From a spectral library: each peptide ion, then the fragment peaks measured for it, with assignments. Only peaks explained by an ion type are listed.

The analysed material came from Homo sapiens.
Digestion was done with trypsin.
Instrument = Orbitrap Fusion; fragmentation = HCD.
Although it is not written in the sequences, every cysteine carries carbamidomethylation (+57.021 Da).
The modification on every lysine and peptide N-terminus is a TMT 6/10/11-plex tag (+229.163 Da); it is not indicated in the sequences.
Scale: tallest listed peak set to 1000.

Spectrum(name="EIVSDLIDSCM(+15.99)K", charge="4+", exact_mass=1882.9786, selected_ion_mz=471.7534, ms2=[
    (133.043, 133, "Imm-C(cam)"),
    (175.071, 94, "int SD-CO"),
    (199.181, 191, "int LI-CO"),
    (201.123, 241, "int DL-CO"),
    (203.066, 216, "int SD"),
    (227.175, 63, "int LI"),
    (229.118, 236, "int DL"),
    (230.159, 100, "y(2)-CH4SO²⁺"),
    (230.170, 292, "cleaved tag"),
    (248.070, 68, "int SC"),
    (262.158, 59, "y(2)²⁺"),
    (298.139, 56, "int SDL-H2O"),
    (310.175, 51, "y(3)-CH4SO²⁺"),
    (316.150, 374, "int SDL"),
    (331.218, 110, "a(1)"),
    (342.174, 215, "y(3)²⁺"),
    (342.201, 57, "int DLI"),
    (353.693, 55, "y(4)-CH4SO²⁺"),
    (359.213, 905, "b(1)"),
    (376.275, 1000, "y(1)"),
    (385.690, 98, "y(4)²⁺"),
    (429.234, 52, "int SDLI"),
    (434.199, 86, "y(5)-H2O²⁺"),
    (444.302, 354, "a(2)"),
    (459.313, 396, "y(2)-CH4SO"),
    (499.746, 62, "y(6)²⁺"),
    (523.311, 501, "y(2)"),
    (543.371, 96, "a(3)"),
    (571.365, 688, "b(3)"),
    (619.344, 151, "y(3)-CH4SO"),
    (640.388, 127, "b(4)-H2O"),
    (658.397, 128, "b(4)"),
    (683.342, 158, "y(3)"),
    (706.376, 255, "y(4)-CH4SO"),
    (755.411, 75, "b(5)-H2O"),
    (770.374, 248, "y(4)"),
    (773.425, 961, "b(5)"),
    (821.404, 499, "y(5)-CH4SO"),
    (867.392, 68, "y(5)-H2O"),
    (868.494, 70, "b(6)-H2O"),
    (885.401, 448, "y(5)"),
    (886.509, 219, "b(6)"),
    (934.486, 77, "y(6)-CH4SO"),
    (998.483, 57, "y(6)")
])
Chance of being right: 0.99

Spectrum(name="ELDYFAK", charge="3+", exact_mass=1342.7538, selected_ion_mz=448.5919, ms2=[
    (120.081, 646, "Imm-F"),
    (136.076, 305, "Imm-Y"),
    (191.118, 25, "int FA-CO"),
    (219.113, 10, "int FA"),
    (224.160, 11, "y(2)²⁺"),
    (230.170, 81, "cleaved tag"),
    (331.218, 17, "a(1)"),
    (359.213, 78, "b(1)"),
    (376.276, 375, "y(1)"),
    (444.303, 15, "a(2)"),
    (472.297, 86, "b(2)"),
    (587.324, 1000, "b(3)"),
    (594.382, 135, "y(3)"),
    (722.394, 101, "a(4)"),
    (750.388, 323, "b(4)"),
    (869.461, 15, "a(5)"),
    (897.456, 24, "b(5)")
])
Chance of being right: 0.99

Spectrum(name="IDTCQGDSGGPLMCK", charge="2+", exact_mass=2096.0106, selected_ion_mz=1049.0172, ms2=[
    (230.170, 884, "cleaved tag"),
    (315.259, 216, "a(1)"),
    (343.254, 343, "b(1)"),
    (376.275, 304, "y(1)"),
    (458.281, 781, "b(2)"),
    (531.336, 47, "a(3)"),
    (536.306, 497, "y(2)"),
    (559.329, 216, "b(3)"),
    (667.347, 378, "y(3)"),
    (691.365, 118, "a(4)"),
    (719.360, 228, "b(4)"),
    (819.422, 101, "a(5)"),
    (847.418, 275, "b(5)"),
    (877.485, 400, "y(5)"),
    (904.439, 123, "b(6)"),
    (934.507, 240, "y(6)"),
    (991.526, 308, "y(7)"),
    (1001.452, 41, "b(7)-H2O"),
    (1019.467, 1000, "b(7)"),
    (1040.007, 376, "precursor-H2O²⁺"),
    (1078.559, 975, "y(8)"),
    (1106.498, 158, "b(8)"),
    (1163.522, 161, "b(9)"),
    (1193.584, 119, "y(9)"),
    (1220.541, 353, "b(10)"),
    (1250.607, 374, "y(10)"),
    (1317.594, 38, "b(11)"),
    (1361.643, 91, "y(11)-NH3"),
    (1378.664, 104, "y(11)"),
    (1402.682, 107, "a(12)"),
    (1430.680, 235, "b(12)"),
    (1538.694, 127, "y(12)"),
    (1561.719, 157, "b(13)"),
    (1639.744, 298, "y(13)"),
    (1721.749, 59, "b(14)"),
    (1737.752, 40, "y(14)-NH3"),
    (1754.769, 244, "y(14)")
])
Chance of being right: 0.99

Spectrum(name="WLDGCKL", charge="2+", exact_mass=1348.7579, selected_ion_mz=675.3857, ms2=[
    (230.170, 829, "cleaved tag"),
    (388.255, 154, "a(1)"),
    (416.250, 411, "b(1)"),
    (489.360, 113, "y(2)"),
    (501.340, 40, "a(2)"),
    (529.334, 213, "b(2)"),
    (575.317, 26, "int GCK"),
    (609.840, 144, "b(6)²⁺"),
    (644.362, 927, "b(3)"),
    (649.392, 56, "y(3)"),
    (666.383, 81, "precursor-H2O²⁺"),
    (666.882, 88, "precursor-H2O²⁺ iso1"),
    (701.382, 63, "b(4)"),
    (706.413, 1000, "y(4)"),
    (803.431, 31, "y(5)-H2O"),
    (821.440, 407, "y(5)"),
    (833.419, 46, "a(5)"),
    (861.414, 67, "b(5)"),
    (934.525, 483, "y(6)")
])
Chance of being right: 0.99